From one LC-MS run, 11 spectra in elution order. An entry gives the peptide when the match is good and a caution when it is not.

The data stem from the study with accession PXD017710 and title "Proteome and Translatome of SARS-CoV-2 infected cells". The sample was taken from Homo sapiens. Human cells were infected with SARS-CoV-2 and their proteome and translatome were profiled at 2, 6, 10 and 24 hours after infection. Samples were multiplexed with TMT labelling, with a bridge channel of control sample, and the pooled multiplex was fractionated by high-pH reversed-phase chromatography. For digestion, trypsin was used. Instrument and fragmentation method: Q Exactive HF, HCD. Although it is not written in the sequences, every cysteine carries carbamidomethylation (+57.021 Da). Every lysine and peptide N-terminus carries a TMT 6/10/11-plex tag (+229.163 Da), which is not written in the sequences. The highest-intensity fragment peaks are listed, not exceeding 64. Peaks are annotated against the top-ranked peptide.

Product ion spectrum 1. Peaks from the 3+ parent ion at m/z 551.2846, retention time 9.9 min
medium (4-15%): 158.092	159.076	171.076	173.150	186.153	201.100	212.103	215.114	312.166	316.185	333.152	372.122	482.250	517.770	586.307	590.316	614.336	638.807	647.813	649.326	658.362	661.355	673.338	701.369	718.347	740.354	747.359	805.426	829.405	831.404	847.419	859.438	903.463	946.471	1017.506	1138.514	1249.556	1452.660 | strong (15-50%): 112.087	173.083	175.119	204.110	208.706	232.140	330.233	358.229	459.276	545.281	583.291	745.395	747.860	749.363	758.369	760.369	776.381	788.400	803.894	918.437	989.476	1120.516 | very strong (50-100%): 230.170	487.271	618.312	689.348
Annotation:
- 175.12: y1 +R
- 232.14: y2 +G
- 316.19: y5++ +SQR(me2)
- 805.43: y7 +SS
- 482.25: y9++ +SA
- 517.77: y10++ +A
- 583.29: y11++ +M
- 647.81: y12++ +E
- 358.23: b1 +Q
- 487.27: b2 +E
- 618.31: b3 +M
- 689.35: b4 +A
- 776.38: b5 +S
- 847.42: b6 +A
- 158.09: y1-NH3
- 215.11: y2-NH3
- 614.34: y5-NH3
- 701.37: y6-NH3
- 788.40: y7-NH3
- 859.44: y8-NH3
- 946.47: y9-NH3
- 1017.51: y10-NH3
- 638.81: y12-H2O++
- 758.37: b5-H2O
- 829.41: b6-H2O
- 330.23: a1
- 459.28: a2
- 590.32: a3
- 661.36: a4
- 545.28: precursor-H2O+++
- 159.08: internal AS
- 112.09: imm R-NH3
- 230.17: whole tag
Sequence: QEMASASSSQR(me2)GR [0.85]
Bonds covered: 9 of 12
Measured neutral mass: 1650.832 Da

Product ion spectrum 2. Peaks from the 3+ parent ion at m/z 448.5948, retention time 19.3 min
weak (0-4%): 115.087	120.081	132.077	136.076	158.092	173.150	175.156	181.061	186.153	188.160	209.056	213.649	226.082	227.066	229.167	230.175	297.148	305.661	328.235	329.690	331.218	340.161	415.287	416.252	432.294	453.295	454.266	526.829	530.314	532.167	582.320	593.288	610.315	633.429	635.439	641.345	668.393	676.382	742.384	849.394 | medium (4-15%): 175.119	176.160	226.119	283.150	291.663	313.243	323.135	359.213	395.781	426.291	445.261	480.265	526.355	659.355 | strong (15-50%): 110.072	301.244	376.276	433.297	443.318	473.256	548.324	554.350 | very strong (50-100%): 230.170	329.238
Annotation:
- 376.28: y1 +K
- 433.30: y2 +G
- 548.32: y3 +N(deam)
- 676.38: y4 +Q
- 329.24: b1 +V
- 426.29: b2 +P
- 554.35: b3 +Q
- 668.39: b4 +N
- 415.29: y2-H2O
- 530.31: y3-H2O
- 659.36: y4-NH3
- 301.24: a1
- 526.36: a3
- 226.12: internal PQ
- 340.16: internal PQN
- 230.17: whole tag
Sequence: VPQNQN(deam)GK [0.99]
Bonds covered: 7 of 7
Source protein: Nucleolin (NCL, P19338)
Measured neutral mass: 1342.763 Da

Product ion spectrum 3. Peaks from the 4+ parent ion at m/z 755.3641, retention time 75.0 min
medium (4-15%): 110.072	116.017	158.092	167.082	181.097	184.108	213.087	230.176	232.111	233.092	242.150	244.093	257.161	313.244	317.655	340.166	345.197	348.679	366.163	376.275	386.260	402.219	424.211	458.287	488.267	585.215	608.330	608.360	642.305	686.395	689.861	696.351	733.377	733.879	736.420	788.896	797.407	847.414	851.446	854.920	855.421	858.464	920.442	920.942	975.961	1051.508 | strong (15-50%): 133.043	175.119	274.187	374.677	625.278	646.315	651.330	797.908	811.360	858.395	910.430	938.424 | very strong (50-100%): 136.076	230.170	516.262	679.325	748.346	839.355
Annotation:
- 175.12: y1 +R
- 274.19: y2 +V
- 646.32: y5 +ENE
- 858.40: y7 +PD
- 608.33: y8++ +K
- 689.86: y9++ +Y
- 733.38: y10++ +S
- 797.41: y11++ +Q
- 854.92: y12++ +D
- 920.44: y13++ +M
- 345.20: b1 +N(deam)
- 402.22: b2 +G
- 516.26: b3 +N
- 679.33: b4 +Y
- 839.36: b5 +C
- 938.42: b6 +V
- 1051.51: b7 +L
- 158.09: y1-NH3
- 257.16: y2-NH3
- 788.90: y11-NH3++
- 975.96: y14-NH3++
- 488.27: a3
- 651.33: a4
- 811.36: a5
- 910.43: a6
- 213.09: internal PD
- 242.15: internal LQ
- 244.09: internal DQ
- 585.22: internal PDENE
- 608.36: internal SYK
- 736.42: internal QSYK
- 133.04: imm C(cam)
- 136.08: imm Y
- 230.17: whole tag
- 733.88: y10++ isotope
- 797.91: y11++ isotope
- 855.42: y12++ isotope
- 920.94: y13++ isotope
Sequence: N(deam)GNYCVLQMDQSYKPDENEVR [0.99]
Bonds covered: 17 of 20
Source protein: Bifunctional purine biosynthesis protein ATIC (ATIC, P31939)
Measured neutral mass: 3017.427 Da

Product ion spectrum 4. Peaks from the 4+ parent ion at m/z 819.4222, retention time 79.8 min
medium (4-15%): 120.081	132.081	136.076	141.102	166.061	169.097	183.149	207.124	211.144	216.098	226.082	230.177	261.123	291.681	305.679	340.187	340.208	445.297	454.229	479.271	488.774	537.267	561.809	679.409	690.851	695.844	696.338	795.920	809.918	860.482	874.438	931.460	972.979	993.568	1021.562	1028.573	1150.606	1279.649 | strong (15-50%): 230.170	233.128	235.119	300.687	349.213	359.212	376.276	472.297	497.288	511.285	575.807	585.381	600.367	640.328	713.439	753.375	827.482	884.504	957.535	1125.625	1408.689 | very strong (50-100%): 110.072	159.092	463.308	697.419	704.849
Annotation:
- 376.28: y1 +K
- 463.31: y2 +S
- 600.37: y3 +H
- 300.69: y3++
- 697.42: y4 +P
- 349.21: y4++
- 860.48: y5 +Y
- 957.54: y6 +P
- 479.27: y6++
- 1028.57: y7 +A
- 1125.63: y8 +P
- 359.21: b1 +E
- 472.30: b2 +I
- 585.38: b3 +I
- 713.44: b4 +Q
- 827.48: b5 +N
- 884.50: b6 +G
- 1021.56: b7 +H
- 511.29: b7++
- 1150.61: b8 +E
- 575.81: b8++
- 1279.65: b9 +E
- 640.33: b9++
- 1408.69: b10 +E
- 704.85: b10++
- 753.38: b11++ +P
- 809.92: b12++ +L
- 874.44: b13++ +E
- 931.46: b14++ +N
- 445.30: y2-H2O
- 291.68: y3-H2O++
- 679.41: y4-H2O
- 340.21: y4-H2O++
- 695.84: b10-H2O++
- 696.34: b10-NH3++
- 972.98: b15-H2O++
- 993.57: a7
- 141.10: internal PA-CO
- 169.10: internal PA
- 183.15: internal PL-CO
- 207.12: internal PH-CO
- 211.14: internal PL
- 216.10: internal NT
- 233.13: internal PY-CO
- 235.12: internal PH
- 261.12: internal PY
- 340.19: internal EPL
- 454.23: internal PLEN
- 110.07: imm H
- 136.08: imm Y
- 159.09: imm W
- 230.17: whole tag
Sequence: EIIQNGHEEEPLENTWPAPYPHSK picked at isotope +1 [0.99]
Bonds covered: 22 of 23
Source protein: 3 beta-hydroxysteroid dehydrogenase/Delta 5-->4-isomerase type 1 (HSD3B1, P14060)
Measured neutral mass: 3273.660 Da (M+1 peak)

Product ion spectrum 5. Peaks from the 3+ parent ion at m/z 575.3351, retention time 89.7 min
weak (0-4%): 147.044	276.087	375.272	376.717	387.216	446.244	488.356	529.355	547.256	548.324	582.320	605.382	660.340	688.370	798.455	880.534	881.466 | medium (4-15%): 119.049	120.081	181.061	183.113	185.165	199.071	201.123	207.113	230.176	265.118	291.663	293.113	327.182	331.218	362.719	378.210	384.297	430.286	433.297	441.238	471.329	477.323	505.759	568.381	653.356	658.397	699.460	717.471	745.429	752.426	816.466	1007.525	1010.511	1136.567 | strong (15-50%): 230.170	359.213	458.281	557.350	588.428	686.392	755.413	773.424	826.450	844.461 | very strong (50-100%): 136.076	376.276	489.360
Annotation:
- 376.28: y1 +K
- 489.36: y2 +I
- 588.43: y3 +V
- 717.47: y4 +E
- 880.53: y5 +Y
- 359.21: b1 +Q(deam)
- 458.28: b2 +V
- 557.35: b3 +V
- 686.39: b4 +E
- 773.42: b5 +S
- 844.46: b6 +A
- 1007.53: b7 +Y
- 1136.57: b8 +E
- 699.46: y4-H2O
- 755.41: b5-H2O
- 826.45: b6-H2O
- 331.22: a1
- 430.29: a2
- 529.36: a3
- 658.40: a4
- 745.43: a5
- 816.47: a6
- 265.12: internal YE-CO
- 293.11: internal YE
- 136.08: imm Y
- 230.17: whole tag
Sequence: Q(deam)VVESAYEVIK [0.99]
Bonds covered: 10 of 10
Source protein: L-lactate dehydrogenase A chain (LDHA, P00338)
Measured neutral mass: 1722.983 Da

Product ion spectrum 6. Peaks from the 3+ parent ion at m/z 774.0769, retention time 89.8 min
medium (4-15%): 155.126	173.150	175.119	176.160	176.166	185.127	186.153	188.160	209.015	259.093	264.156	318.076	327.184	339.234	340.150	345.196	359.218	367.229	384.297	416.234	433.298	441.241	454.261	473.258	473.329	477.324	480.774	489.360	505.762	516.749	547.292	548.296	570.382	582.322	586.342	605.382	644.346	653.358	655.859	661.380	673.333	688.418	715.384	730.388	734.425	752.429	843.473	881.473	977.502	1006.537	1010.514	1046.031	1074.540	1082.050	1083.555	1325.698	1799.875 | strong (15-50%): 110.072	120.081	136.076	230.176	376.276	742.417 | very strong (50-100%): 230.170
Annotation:
- 376.28: y1 +K
- 477.32: y2 +T
- 605.38: y3 +Q
- 734.43: y4 +E
- 655.86: y9++
- 977.50: y15++
- 367.23: b1 +H
- 454.26: b2 +S
- 582.32: b3 +Q
- 653.36: b4 +A
- 327.18: b4++
- 752.43: b5 +V
- 881.47: b6 +E
- 441.24: b6++
- 1010.51: b7 +E
- 505.76: b7++
- 673.33: b10++ +LAE(na)
- 339.23: a1
- 110.07: imm H
- 230.17: whole tag
Sequence: HSQAVEELAEQLEQTK with a sodium ion in place of a proton (+21.982 Da); the site is not settled [0.90]
Source protein: Myosin-9 (MYH9, P35579)
Measured neutral mass: 2319.209 Da

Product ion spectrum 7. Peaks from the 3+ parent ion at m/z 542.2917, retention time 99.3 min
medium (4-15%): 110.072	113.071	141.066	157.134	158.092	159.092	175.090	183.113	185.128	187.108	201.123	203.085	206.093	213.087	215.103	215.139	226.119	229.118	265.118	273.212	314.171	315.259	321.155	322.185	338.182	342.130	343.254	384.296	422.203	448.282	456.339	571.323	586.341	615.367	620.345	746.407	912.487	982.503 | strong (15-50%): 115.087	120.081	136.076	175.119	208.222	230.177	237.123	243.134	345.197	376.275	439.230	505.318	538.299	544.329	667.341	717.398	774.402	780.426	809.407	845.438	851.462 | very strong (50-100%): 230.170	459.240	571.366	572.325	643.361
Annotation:
- 175.12: y1 +R
- 338.18: y2 +Y
- 439.23: y3 +T
- 538.30: y4 +V
- 667.34: y5 +E
- 780.43: y6 +L
- 851.46: y7 +A
- 982.50: y8 +M
- 345.20: b1 +N(deam)
- 459.24: b2 +N
- 572.33: b3 +I
- 643.36: b4 +A
- 774.40: b5 +M
- 845.44: b6 +A
- 158.09: y1-NH3
- 321.16: y2-NH3
- 422.20: y3-NH3
- 544.33: a3
- 615.37: a4
- 746.41: a5
- 157.13: internal IA-CO
- 175.09: internal AM-CO
- 183.11: internal VT-H2O
- 185.13: internal IA
- 201.12: internal VT
- 203.09: internal AM
- 215.14: internal LE-CO
- 229.12: internal EV
- 237.12: internal TY-CO
- 243.13: internal LE
- 265.12: internal TY
- 314.17: internal ALE
- 136.08: imm Y
- 230.17: whole tag
Sequence: N(deam)NIAMALEVTYR [0.95]
Bonds covered: 11 of 11
Source protein: ATP synthase peripheral stalk subunit b, mitochondrial (ATP5PB, P24539)
Measured neutral mass: 1623.853 Da

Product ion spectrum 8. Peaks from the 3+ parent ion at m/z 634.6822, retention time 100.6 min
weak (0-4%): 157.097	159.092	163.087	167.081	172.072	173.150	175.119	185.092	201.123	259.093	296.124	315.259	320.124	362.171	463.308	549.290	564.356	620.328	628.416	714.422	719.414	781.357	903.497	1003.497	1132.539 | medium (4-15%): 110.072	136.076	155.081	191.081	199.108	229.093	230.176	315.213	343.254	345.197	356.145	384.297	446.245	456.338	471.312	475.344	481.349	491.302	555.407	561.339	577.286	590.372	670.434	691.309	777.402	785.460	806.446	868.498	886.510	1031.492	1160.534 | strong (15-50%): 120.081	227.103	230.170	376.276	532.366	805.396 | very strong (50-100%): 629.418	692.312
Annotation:
- 376.28: y1 +K
- 475.34: y2 +V
- 532.37: y3 +G
- 629.42: y4 +P
- 315.21: y4++
- 345.20: b1 +D
- 446.25: b2 +T
- 577.29: b3 +M
- 692.31: b4 +D
- 805.40: b5 +L
- 1031.49: b7 +PE
- 1160.53: b8 +E
- 549.29: a3
- 777.40: a5
- 1003.50: a7
- 1132.54: a8
- 155.08: internal PG
- 157.10: internal GV
- 199.11: internal PE-CO
- 227.10: internal PE
- 259.09: internal EE
- 356.15: internal PEE
- 230.17: whole tag
Sequence: DTMDLPEELPGVK [0.99]
Bonds covered: 11 of 12
Source protein: Methylmalonyl-CoA mutase, mitochondrial (MMUT, P22033)
Measured neutral mass: 1901.025 Da

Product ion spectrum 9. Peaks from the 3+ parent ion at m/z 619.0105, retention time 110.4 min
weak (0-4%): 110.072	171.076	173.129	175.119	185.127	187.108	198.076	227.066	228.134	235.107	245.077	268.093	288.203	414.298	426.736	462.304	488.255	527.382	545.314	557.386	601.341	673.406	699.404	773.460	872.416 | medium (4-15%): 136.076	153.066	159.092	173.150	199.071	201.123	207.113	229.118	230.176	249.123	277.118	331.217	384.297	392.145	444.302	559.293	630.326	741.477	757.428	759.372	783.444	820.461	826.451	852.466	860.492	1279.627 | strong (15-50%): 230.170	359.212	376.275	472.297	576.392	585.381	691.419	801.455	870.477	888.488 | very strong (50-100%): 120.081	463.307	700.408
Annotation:
- 376.28: y1 +K
- 463.31: y2 +S
- 576.39: y3 +L
- 691.42: y4 +D
- 820.46: y5 +E
- 359.21: b1 +E
- 472.30: b2 +L
- 585.38: b3 +L
- 700.41: b4 +D
- 801.46: b5 +T
- 888.49: b6 +S
- 1279.63: b9 +FED
- 673.41: y4-H2O
- 783.44: b5-H2O
- 870.48: b6-H2O
- 331.22: a1
- 444.30: a2
- 557.39: a3
- 773.46: a5
- 860.49: a6
- 173.13: internal LS-CO
- 201.12: internal LS
- 207.11: internal SF-CO
- 227.07: internal ED-H2O
- 229.12: internal LD
- 235.11: internal SF
- 245.08: internal ED
- 249.12: internal FE-CO
- 277.12: internal FE
- 392.15: internal FED
- 120.08: imm F
- 230.17: whole tag
Sequence: ELLDTSFEDLSK [0.99]
Bonds covered: 11 of 11
Source protein: Ribonuclease P protein subunit p38 (RPP38, P78345)
Measured neutral mass: 1854.010 Da

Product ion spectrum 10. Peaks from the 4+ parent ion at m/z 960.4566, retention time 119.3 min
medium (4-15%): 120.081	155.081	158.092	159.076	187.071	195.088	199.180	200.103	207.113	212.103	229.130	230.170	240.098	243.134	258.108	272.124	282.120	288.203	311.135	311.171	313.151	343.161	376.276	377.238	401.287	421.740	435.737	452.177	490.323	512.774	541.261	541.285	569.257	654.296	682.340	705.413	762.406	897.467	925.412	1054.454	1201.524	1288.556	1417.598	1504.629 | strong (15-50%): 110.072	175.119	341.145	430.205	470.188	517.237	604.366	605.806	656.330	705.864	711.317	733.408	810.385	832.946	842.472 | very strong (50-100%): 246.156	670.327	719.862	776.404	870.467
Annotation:
- 175.12: y1 +R
- 246.16: y2 +A
- 430.21: y4 +S(-h2o)D
- 517.24: y5 +S
- 654.30: y6 +H
- 711.32: y7 +G
- 810.39: y8 +V
- 925.41: y9 +D
- 1054.45: y10 +E
- 1201.52: y11 +F
- 1288.56: y12 +S
- 1417.60: y13 +E
- 1504.63: y14 +S
- 377.24: b1 +F
- 490.32: b2 +L
- 604.37: b3 +N
- 733.41: b4 +E
- 870.47: b5 +H
- 435.74: b5++
- 512.77: b7++ +PG
- 541.29: b8++ +G
- 605.81: b9++ +E
- 670.33: b10++ +E
- 719.86: b11++ +V
- 776.40: b12++ +L
- 832.95: b13++ +L
- 897.47: b14++ +E
- 158.09: y1-NH3
- 229.13: y2-NH3
- 705.41: a4
- 842.47: a5
- 155.08: internal PG
- 159.08: internal AS
- 187.07: internal GE
- 195.09: internal GH
- 200.10: internal QA
- 212.10: internal PGG
- 240.10: internal EQ-H2O
- 243.13: internal LE
- 258.11: internal EQ
- 272.12: internal GVD
- 282.12: internal GHS
- 341.15: internal PGGE
- 343.16: internal AGVD
- 470.19: internal PGGEE
- 569.26: internal PGGEEV
- 110.07: imm H
- 120.08: imm F
- 230.17: whole tag
Sequence: FLNEHPGGEEVLLEQAGVDASESFEDVGHSS(-h2o)DAR [0.60]; FLNEHPGGEEVLLEQAGVDASESFEDVGHSSD(-h2o)AR [0.25]
Source protein: Cytochrome b5 type B (CYB5B, O43169)
Measured neutral mass: 3837.797 Da

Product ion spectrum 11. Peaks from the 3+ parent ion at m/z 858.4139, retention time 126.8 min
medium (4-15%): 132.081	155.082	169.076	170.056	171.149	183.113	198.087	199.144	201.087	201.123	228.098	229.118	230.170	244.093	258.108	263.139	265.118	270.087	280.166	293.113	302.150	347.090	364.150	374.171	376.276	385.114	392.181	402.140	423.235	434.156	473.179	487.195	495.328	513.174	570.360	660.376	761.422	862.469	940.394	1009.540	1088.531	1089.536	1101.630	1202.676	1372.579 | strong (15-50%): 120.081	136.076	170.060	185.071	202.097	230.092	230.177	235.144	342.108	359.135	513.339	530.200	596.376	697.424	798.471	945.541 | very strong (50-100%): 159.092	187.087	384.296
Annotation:
- 423.24: y3 +FTR
- 940.39: y8
- 1372.58: y12
- 120.08: imm F
- 230.17: whole tag
Sequence: GSCFHRIIPGFMCQGGDFTR picked at isotope +1 [0.60]
Measured neutral mass: 2572.220 Da (M+1 peak)